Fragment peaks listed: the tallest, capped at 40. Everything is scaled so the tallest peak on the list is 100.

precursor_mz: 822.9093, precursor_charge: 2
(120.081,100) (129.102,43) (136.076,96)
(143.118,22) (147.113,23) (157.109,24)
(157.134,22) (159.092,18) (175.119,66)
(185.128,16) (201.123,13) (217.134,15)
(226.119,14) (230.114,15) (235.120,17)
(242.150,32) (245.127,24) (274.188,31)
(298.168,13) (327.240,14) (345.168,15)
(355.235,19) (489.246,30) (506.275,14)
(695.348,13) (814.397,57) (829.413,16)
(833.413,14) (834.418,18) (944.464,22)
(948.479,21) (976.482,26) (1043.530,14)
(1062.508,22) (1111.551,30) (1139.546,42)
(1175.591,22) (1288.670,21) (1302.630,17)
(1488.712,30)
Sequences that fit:
1. RWMQVGAFYPFSR [0.99]
Chemical formula: C78H109N21O17S
Calculated mass: 1643.8031 Da
Precursor error: +0.6 ppm
Precursor neutral mass: 1643.804 Da
Order not shown by the fragments: M3-Q4, G6-A7, P10-S12
Ion assignments: imm(F) 120.081; imm(Y) 136.076; y1 175.119; prec-NH3++ 814.397; b9 1139.546; y12 1488.712; a9 1111.551; y4-NH3 489.246; b8 976.482; y1-H2O 157.109; y2-NH3 245.127; y8 944.464; imm(W) 159.092; y11 1302.630; b7 829.413; y4 506.275; y9 1043.530

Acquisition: The origin of the sample is Gallus gallus. Culture cell pellets washed in PBS, lysed in SDS buffer, SDS-PAGE with in-gel trypsin digestion, C18 stage-tip cleanup; label-free LC-MS/MS on Orbitrap; protein-SIP analysis with Sipros4. Sample details: material: enrichment culture cell pellet from caecal digesta; treatment: 13C-labelled myo-inositol, 1 mM; dose: 1 mM; time: 8 hour incubation; medium: anaerobic minimal medium, 39 °C. Protease used: trypsin. How were the spectra acquired? On Q Exactive HF, using HCD.